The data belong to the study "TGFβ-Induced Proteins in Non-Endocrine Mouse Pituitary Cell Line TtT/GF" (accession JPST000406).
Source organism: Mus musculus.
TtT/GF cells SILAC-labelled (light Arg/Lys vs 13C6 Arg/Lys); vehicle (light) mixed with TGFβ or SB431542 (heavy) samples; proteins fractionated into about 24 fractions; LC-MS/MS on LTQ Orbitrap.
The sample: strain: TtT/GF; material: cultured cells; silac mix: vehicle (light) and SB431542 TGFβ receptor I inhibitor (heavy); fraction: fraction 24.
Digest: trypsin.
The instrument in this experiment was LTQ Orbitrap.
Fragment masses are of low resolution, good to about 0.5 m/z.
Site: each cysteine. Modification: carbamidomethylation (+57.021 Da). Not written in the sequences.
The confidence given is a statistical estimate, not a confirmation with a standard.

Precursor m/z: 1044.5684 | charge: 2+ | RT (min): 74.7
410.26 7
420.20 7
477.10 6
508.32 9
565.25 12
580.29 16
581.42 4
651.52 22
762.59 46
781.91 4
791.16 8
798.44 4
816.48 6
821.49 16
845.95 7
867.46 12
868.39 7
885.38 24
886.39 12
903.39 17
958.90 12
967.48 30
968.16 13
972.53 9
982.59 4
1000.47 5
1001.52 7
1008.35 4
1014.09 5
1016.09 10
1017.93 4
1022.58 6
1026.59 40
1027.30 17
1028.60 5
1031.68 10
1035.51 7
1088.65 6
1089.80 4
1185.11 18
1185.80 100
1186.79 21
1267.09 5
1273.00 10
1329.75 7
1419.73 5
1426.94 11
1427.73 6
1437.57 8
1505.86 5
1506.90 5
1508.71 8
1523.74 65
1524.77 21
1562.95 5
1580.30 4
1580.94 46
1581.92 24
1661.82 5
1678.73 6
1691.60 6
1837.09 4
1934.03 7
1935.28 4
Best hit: GPPGAQGPPGSPGPLGIAGLTGAR[Label:13C(6)]
Probability: 0.99
Other possibilities: none close
Chemical formula: C85[13C]6H148N28O28 | Calculated monoisotopic mass: 2087.1219 Da | Mass error: +0.2 ppm | Explained intensity: 72% | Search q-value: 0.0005 | Protein's organism: Mus musculus | Residues whose order the peaks leave open: P3-Q6, P14-L15, G16-I17, G19-L20, T21-R24
Peak annotations:
m/z 1185.80: y13+
m/z 1523.74: y17+
m/z 762.59: y17++
m/z 1580.94: y18+
m/z 967.48: y22++
m/z 1581.92: y18+ isotope
m/z 885.38: b11-H2O+
m/z 651.52: y7+
m/z 1186.79: y13+ isotope
m/z 1524.77: y17+ isotope
m/z 903.39: b11+
m/z 580.29: y6+
m/z 821.49: y9+
m/z 565.25: b7+
m/z 1426.94: y16+
m/z 1016.09: y23++
m/z 1273.00: y14+
m/z 1031.68: y11+
m/z 508.32: b6+
m/z 972.53: a12+
m/z 791.16: y18++
m/z 1508.71: b18+
m/z 1934.03: y22+
m/z 1035.51: precursor-H2O++
m/z 1329.75: y15+
m/z 410.26: y4+
m/z 1088.65: y12+
m/z 816.48: b10+
m/z 1505.86: y17-H2O+
m/z 1562.95: y18-H2O+
m/z 1000.47: b12+
m/z 1661.82: b20-NH3+
m/z 1419.73: b17-H2O+
m/z 1089.80: y12+ isotope
m/z 798.44: b10-H2O+
m/z 581.42: y6+ isotope
m/z 982.59: b12-H2O+